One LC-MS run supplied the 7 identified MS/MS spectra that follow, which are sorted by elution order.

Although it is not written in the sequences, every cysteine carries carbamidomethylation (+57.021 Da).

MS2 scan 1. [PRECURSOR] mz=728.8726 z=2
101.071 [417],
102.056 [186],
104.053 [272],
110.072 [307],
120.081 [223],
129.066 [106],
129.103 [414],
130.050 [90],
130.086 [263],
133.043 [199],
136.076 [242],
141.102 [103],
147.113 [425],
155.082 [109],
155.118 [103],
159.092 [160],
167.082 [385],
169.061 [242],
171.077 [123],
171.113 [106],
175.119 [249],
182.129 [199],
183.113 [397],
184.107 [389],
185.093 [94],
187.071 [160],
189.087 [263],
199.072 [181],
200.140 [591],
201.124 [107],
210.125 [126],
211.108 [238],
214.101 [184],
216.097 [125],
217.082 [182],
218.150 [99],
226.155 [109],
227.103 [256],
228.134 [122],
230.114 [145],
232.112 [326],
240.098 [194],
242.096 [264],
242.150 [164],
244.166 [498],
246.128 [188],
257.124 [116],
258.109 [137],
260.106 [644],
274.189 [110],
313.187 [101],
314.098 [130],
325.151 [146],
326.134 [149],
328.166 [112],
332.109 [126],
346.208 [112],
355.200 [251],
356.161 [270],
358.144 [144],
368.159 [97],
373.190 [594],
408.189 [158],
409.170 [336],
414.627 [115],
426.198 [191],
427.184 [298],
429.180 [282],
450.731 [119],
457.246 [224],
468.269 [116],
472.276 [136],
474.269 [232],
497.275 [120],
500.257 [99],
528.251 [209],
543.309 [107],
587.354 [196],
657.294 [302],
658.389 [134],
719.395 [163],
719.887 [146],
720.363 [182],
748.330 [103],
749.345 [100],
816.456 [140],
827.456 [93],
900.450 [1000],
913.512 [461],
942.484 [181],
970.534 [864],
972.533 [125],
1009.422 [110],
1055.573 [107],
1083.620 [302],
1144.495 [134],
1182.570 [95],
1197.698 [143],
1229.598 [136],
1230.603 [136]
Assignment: QVDTIPEMAVEPK
Certainty: 99%
Monoisotopic mass: 1455.7279 Da
Order not shown by the fragments: Q1-V2, D3-I5, P6-M8, V10-E11
Ions assigned: 101.071 -> a1, 102.056 -> E immonium, 104.053 -> M immonium, 129.103 -> y1-18, 130.086 -> y1-17, 147.113 -> y1, 200.140 -> a2, 210.125 -> b2-18, 211.108 -> b2-17, 226.155 -> y2-18, 228.134 -> b2, 244.166 -> y2, 325.151 -> b3-18, 326.134 -> b3-17, 355.200 -> y3-18, 358.144 -> internal-PEM, 426.198 -> b4-18, 427.184 -> b4-17, 429.180 -> internal-PEMA, 450.731 -> y8(2+), 472.276 -> y4, 528.251 -> internal-PEMAV, 543.309 -> y5, 657.294 -> internal-PEMAVE, 720.363 -> precursor-17(2+), 900.450 -> y8, 1229.598 -> y11, 1230.603 -> y11+i
Apparently also in the isolation window: QMLLGPSAAIQQAK (2+, m/z 728.40): 218.150 -> y2, 260.106 -> b2, 346.208 -> y3, 373.190 -> b3, 474.269 -> y4, 587.354 -> y5, 658.389 -> y6, 816.456 -> y8, 913.512 -> y9, 970.534 -> y10, 1083.620 -> y11

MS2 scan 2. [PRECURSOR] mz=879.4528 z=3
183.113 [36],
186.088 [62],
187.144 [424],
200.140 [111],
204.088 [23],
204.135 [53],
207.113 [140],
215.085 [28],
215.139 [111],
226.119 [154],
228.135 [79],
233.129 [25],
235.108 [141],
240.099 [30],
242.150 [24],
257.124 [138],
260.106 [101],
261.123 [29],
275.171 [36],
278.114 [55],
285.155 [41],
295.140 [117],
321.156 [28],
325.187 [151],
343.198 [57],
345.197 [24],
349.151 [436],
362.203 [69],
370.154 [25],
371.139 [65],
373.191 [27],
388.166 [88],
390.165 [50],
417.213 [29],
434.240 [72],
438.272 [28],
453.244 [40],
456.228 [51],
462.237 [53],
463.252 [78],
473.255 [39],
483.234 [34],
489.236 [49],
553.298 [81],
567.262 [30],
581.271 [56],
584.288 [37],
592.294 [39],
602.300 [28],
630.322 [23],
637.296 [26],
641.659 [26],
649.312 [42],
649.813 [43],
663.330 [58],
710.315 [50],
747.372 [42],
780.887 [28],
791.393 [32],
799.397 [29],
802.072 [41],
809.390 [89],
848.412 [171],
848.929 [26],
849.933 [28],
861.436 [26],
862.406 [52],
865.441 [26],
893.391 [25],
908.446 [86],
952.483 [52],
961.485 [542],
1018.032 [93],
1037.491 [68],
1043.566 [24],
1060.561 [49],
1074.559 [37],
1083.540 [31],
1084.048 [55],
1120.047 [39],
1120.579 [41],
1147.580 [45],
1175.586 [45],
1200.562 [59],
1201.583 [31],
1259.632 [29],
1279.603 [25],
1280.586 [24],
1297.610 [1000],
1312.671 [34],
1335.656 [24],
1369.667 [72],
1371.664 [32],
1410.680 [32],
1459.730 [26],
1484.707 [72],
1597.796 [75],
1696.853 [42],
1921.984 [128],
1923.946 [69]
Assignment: TIQGAMIPQVLDGHDVLGQAETSAGK
Certainty: 99%
Monoisotopic mass: 2635.3276 Da
Order not shown by the fragments: T1-I2, G4-A5, P8-Q9, G25-K26
Ions assigned: 187.144 -> a2, 204.135 -> y2, 215.139 -> b2, 257.124 -> internal-QGA, 260.106 -> internal-GAM, 275.171 -> y3, 325.187 -> b3-18, 343.198 -> b3, 362.203 -> y4, 373.191 -> internal-GAMI, 388.166 -> internal-QGAM, 438.272 -> internal-IPQV, 453.244 -> b5-18, 463.252 -> y5, 553.298 -> internal-PQVLD, 584.288 -> b6-18, 592.294 -> y6, 602.300 -> b6, 663.330 -> y7, 791.393 -> y8, 799.397 -> y16(2+), 848.412 -> y9, 848.929 -> y17(2+), 952.483 -> y19-18(2+), 961.485 -> y10, 1018.032 -> y20(2+), 1060.561 -> y11, 1074.559 -> y21-18(2+), 1083.540 -> y21(2+), 1084.048 -> y21(2+)+i, 1147.580 -> y23(2+), 1175.586 -> y12, 1259.632 -> y25-17(2+), 1312.671 -> y13, 1369.667 -> y14, 1484.707 -> y15, 1597.796 -> y16, 1696.853 -> y17, 1921.984 -> y19
Apparently also in the isolation window: AYNIPYEVVETSMSR (2+, m/z 879.92): 235.108 -> b2, 349.151 -> b3, 462.237 -> b4, 581.271 -> y5, 710.315 -> y6, 908.446 -> y8, 1037.491 -> y9, 1200.562 -> y10, 1297.610 -> y11

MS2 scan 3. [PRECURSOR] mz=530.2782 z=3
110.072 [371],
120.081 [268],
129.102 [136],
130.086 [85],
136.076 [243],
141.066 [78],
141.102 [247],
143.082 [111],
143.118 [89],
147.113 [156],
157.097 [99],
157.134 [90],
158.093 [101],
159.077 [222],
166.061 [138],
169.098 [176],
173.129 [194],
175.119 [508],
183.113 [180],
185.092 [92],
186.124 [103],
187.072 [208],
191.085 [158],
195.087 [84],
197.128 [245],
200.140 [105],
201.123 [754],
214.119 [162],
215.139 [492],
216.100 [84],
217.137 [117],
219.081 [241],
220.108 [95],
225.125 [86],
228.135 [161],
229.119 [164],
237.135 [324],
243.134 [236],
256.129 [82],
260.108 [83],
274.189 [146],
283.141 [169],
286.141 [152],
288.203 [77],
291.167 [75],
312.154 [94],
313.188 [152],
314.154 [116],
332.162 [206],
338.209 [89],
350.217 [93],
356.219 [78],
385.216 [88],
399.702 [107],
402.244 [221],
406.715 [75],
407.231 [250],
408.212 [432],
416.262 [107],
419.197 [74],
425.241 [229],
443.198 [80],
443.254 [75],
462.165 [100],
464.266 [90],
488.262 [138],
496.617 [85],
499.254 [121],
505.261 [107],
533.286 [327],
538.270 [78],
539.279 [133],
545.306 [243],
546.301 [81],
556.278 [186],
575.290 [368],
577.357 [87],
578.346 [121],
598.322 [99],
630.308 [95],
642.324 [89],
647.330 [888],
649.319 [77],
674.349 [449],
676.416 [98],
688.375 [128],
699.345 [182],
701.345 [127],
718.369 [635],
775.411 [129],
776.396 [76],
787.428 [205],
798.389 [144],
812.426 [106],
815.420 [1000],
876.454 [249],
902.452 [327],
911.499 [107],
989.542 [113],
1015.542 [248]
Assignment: ELLSMLSPANMQVR
Certainty: 99%
Monoisotopic mass: 1587.8113 Da
Order not shown by the fragments: E1-L2
Ions assigned: 158.093 -> y1-17, 175.119 -> y1, 215.139 -> a2, 225.125 -> b2-18, 243.134 -> b2, 256.129 -> internal-SPA, 274.189 -> y2, 283.141 -> internal-PAN, 314.154 -> internal-LSM-18, 332.162 -> internal-LSM, 338.209 -> b3-18, 356.219 -> b3, 385.216 -> y3-17, 399.702 -> y7-17(2+), 402.244 -> y3, 408.212 -> y7(2+), 419.197 -> internal-SMLS, 425.241 -> b4-18, 443.254 -> b4, 533.286 -> y4, 556.278 -> b5-18, 630.308 -> y5-17, 647.330 -> y5, 701.345 -> y6-17, 718.369 -> y6, 798.389 -> y7-17, 815.420 -> y7, 902.452 -> y8, 1015.542 -> y9

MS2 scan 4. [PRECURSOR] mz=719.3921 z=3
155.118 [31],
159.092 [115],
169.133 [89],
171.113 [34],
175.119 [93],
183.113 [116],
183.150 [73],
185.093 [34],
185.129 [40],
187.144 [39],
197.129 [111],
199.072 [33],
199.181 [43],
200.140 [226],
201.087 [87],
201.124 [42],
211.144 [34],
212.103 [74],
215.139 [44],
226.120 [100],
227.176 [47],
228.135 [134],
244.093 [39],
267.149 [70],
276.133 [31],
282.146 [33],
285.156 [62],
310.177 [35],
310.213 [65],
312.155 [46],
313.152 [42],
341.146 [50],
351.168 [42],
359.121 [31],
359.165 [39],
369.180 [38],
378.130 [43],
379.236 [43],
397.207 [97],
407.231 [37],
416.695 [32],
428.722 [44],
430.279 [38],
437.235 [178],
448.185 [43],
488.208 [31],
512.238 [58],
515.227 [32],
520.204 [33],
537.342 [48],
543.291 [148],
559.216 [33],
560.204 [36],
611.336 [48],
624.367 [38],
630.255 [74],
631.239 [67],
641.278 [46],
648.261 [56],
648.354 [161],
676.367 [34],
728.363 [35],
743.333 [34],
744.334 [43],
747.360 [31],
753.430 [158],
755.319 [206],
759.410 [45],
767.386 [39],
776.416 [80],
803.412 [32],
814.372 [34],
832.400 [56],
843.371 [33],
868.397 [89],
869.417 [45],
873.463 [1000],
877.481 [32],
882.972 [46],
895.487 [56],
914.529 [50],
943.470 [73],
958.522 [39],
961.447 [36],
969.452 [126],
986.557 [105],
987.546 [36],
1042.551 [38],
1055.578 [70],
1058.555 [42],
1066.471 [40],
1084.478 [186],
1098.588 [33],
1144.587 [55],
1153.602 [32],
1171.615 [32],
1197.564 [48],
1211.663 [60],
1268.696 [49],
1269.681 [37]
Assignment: QVPVLSVDGFQIPQSMAIAR
Certainty: 98%
Monoisotopic mass: 2155.1460 Da
Order not shown by the fragments: Q1-V2, P3-L5, V7-G9, S15-M16, A17-A19
Ions assigned: 175.119 -> y1, 200.140 -> a2, 228.135 -> b2, 310.213 -> internal-PVL, 313.152 -> internal-PQS, 407.231 -> b4-17, 428.722 -> y8-17(2+), 430.279 -> y4, 437.235 -> y8(2+), 448.185 -> internal-DGFQ, 515.227 -> internal-PQSMA, 537.342 -> b5, 624.367 -> b6, 648.354 -> y6, 776.416 -> y7, 873.463 -> y8, 877.481 -> b9-18, 895.487 -> b9, 986.557 -> y9, 1042.551 -> b10, 1153.602 -> b11-17
Apparently also in the isolation window: QAFDDAIAELDTLNEDSYK (3+, m/z 720.00): 310.177 -> y2, 397.207 -> y3, 512.238 -> y4, 641.278 -> y5, 648.261 -> b6, 755.319 -> y6, 969.452 -> y8, 1084.478 -> y9, 1197.564 -> y10

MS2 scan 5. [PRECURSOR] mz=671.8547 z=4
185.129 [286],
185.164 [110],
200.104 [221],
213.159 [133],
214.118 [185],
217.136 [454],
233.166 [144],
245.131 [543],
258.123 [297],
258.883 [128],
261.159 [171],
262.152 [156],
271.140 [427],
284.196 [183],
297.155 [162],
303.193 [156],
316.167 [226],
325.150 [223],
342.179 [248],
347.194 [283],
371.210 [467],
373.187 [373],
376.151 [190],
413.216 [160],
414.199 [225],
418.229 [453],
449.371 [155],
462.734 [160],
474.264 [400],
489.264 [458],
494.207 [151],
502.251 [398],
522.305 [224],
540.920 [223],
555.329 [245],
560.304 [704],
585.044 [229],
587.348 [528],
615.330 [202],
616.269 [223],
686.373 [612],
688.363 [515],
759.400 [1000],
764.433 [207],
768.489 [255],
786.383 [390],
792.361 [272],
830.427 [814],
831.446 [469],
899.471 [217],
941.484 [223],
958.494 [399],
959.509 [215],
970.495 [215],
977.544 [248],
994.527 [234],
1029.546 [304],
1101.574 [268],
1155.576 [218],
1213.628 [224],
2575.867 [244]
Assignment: LMAWLAPFQNEAVLAAQAAQAAAAEK
Certainty: 99%
Monoisotopic mass: 2683.3792 Da
Order not shown by the fragments: L1-M2, P7-A15, A24-K26
Ions assigned: 185.129 -> internal-LA, 185.164 -> internal-VL-28, 200.104 -> internal-AQ, 213.159 -> internal-VL, 214.118 -> internal-AAA, 217.136 -> a2, 245.131 -> b2, 258.123 -> internal-AW, 271.140 -> internal-AAQ, 284.196 -> internal-AVL, 316.167 -> b3, 342.179 -> internal-AAQA, 347.194 -> y3, 371.210 -> internal-AWL, 373.187 -> internal-PFQ, 414.199 -> internal-NEAV, 418.229 -> y4, 489.264 -> y5, 502.251 -> b4, 560.304 -> y6, 615.330 -> b5, 616.269 -> internal-PFQNE, 686.373 -> b6, 688.363 -> y7, 759.400 -> y8, 830.427 -> y9, 941.484 -> y10-17, 958.494 -> y10, 1029.546 -> y11, 1155.576 -> b10-17

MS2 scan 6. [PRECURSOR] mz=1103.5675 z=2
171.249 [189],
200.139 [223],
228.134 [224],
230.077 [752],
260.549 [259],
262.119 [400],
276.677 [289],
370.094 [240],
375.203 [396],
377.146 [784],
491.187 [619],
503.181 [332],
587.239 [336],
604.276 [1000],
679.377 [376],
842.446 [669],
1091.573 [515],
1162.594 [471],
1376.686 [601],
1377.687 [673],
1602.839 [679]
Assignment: NDFNILLNTATFYNALSFK
Certainty: 90%
Monoisotopic mass: 2205.1106 Da
Order not shown by the fragments: N1-D2, N8-F12, N14-K19
Ions assigned: 200.139 -> internal-NI-28, 228.134 -> internal-NI, 230.077 -> b2, 262.119 -> internal-FN, 375.203 -> internal-FNI, 377.146 -> b3, 491.187 -> b4, 587.239 -> b5-17, 604.276 -> b5, 679.377 -> y6, 842.446 -> y7, 1376.686 -> y12, 1377.687 -> y12+i, 1602.839 -> y14

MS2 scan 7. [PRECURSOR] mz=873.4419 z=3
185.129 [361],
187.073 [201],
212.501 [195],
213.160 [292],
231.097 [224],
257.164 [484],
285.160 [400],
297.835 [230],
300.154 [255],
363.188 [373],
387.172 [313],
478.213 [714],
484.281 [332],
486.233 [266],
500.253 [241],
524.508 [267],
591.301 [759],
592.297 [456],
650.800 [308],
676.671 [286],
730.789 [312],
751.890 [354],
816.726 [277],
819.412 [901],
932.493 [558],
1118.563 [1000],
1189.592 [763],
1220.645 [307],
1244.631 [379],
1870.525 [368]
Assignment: ALNALCAQLMTELADALEVLDTDK
Certainty: 90%
Monoisotopic mass: 2617.2979 Da
Order not shown by the fragments: A1-L2, N3-L13, D15-A16, E18-V19, T22-K24
Ions assigned: 185.129 -> b2, 187.073 -> internal-AD, 213.160 -> internal-VL, 231.097 -> y4-17(2+), 300.154 -> internal-LAD, 363.188 -> y3, 478.213 -> y4, 591.301 -> y5, 819.412 -> y7, 932.493 -> y8, 1118.563 -> y10, 1189.592 -> y11

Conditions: The runs appear to be proteomic (1 µg total) injections of what may be sand samples, possibly extracted with acetic acid. They fall into two groups (e1 and e2) with three runs each. For digestion, trypsin was used. The peptide ions were fragmented by HCD.